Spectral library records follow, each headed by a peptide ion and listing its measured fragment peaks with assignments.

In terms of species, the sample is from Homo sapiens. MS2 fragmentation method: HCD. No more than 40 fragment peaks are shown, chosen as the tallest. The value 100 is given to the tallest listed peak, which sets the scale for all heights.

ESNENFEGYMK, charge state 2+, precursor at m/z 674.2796
344.181 100
147.113 48 [y1]
869.402 46
888.390 39 [y7]
498.237 39 [y4]
774.343 35 [y6]
278.153 34 [y2]
211.144 32
129.102 31 [y1-18]
627.280 26 [y5]
102.055 24 [a1]
313.114 24 [b3-18]
217.081 23 [b2]
130.087 20 [y1-17]
244.094 18 [int(NE)]
199.071 17 [b2-18]
295.103 17
171.077 16
1017.431 15 [y8]
120.081 14 [F immonium]
189.087 14 [a2]
609.270 14 [y5-18]
136.075 13 [Y immonium]
119.049 13
441.211 12 [y3]
183.149 12
241.082 12
226.081 12 [int(NE-18)]
628.276 11
442.157 11 [b4-18]
218.150 10
718.354 9
1000.412 9 [y8-17]
863.357 9
756.264 8
817.370 8
703.263 8 [b6-18]
202.082 8 [int(SN)]
131.070 8
187.107 8
Posterior probability: 0.99